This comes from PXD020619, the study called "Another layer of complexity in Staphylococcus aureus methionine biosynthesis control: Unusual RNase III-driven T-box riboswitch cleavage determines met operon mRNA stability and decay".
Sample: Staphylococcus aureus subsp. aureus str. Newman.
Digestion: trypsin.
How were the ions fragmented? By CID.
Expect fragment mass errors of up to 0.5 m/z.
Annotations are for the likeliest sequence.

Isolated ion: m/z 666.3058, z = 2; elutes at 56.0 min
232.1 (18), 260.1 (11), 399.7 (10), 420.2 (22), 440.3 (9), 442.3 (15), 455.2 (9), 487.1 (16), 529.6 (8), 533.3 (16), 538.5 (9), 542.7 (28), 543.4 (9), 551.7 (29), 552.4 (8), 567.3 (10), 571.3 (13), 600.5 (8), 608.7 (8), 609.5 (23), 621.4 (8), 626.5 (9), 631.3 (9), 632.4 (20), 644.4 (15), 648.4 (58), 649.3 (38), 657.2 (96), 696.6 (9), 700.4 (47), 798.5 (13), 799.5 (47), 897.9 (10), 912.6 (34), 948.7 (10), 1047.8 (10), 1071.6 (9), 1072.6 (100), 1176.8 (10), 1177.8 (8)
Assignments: 442.3 -> y4, 571.3 -> y5, 700.4 -> y6, 799.5 -> y7, 912.6 -> y8, 1072.6 -> y9, 260.1 -> b2, 420.2 -> b3, 533.3 -> b4, 632.4 -> b5, 232.1 -> a2, 657.2 -> precursor-H2O(2+)
Best candidate: C[+57.0215]VC[+57.0215]LVEETADK[+8.0142]
Est. probability: 99%
Elemental formula: C47[13C]6H90N12[15N]2O21S2 | Calculated mass: 1330.5988 Da | Mass error: -1.3 ppm | Matched intensity: 52% | Bonds covered: 6 of 10 | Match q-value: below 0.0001 | Species: Staphylococcus aureus | Precursor neutral mass: 1330.597 Da | Order not fixed by the main ion series: C1-V2, T8-K11